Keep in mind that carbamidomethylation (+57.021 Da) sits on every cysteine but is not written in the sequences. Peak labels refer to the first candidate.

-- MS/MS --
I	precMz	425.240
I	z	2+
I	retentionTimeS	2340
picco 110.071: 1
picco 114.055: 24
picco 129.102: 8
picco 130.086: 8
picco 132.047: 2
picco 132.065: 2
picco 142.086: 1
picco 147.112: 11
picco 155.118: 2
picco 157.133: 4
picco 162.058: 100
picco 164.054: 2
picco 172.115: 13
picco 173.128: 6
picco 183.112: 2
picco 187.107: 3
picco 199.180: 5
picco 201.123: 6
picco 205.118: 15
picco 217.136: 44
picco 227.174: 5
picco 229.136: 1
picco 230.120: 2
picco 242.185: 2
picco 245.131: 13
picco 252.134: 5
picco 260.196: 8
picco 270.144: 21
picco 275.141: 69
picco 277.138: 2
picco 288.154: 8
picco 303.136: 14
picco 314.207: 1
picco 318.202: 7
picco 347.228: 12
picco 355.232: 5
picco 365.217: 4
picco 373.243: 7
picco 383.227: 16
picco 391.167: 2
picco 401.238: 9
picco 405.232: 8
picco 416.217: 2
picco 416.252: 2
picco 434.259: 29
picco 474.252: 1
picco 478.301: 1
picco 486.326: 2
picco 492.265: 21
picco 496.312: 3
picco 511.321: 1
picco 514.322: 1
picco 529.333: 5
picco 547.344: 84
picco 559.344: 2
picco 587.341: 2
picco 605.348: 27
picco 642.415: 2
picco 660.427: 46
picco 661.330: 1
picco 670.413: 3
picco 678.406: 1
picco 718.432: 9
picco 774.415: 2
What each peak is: [(147.112, "y1"), (260.196, "y2"), (347.228, "y3"), (434.259, "y4"), (547.344, "y5"), (660.427, "y6"), (303.136, "b2"), (416.217, "b3"), (129.102, "y1-H2O"), (130.086, "y1-NH3"), (242.185, "y2-H2O"), (416.252, "y4-H2O"), (529.333, "y5-H2O"), (642.415, "y6-H2O"), (162.058, "a1"), (275.141, "a2"), (173.128, "int(IS-CO)"), (183.112, "int(IS-H2O)"), (199.180, "int(LI-CO)"), (201.123, "int(IS)"), (227.174, "int(LI)"), (270.144, "int(ISS-H2O)"), (288.154, "int(ISS)"), (314.207, "int(LIS)"), (401.238, "int(LISS)")]
Peptide candidates:
1. (+42.01)-M(+15.99)LISSIK (secure)
Molecular formula: C37H68N8O12S
Calculated mass: 848.4677 Da
Source protein: Inositol monophosphatase 1 (IMPA1, P29218)
Residues: 53-59
Precursor neutral mass: 848.465 Da

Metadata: Taxonomy: Homo sapiens. Proteins were proteolysed with trypsin. Fragmentation was carried out by HCD.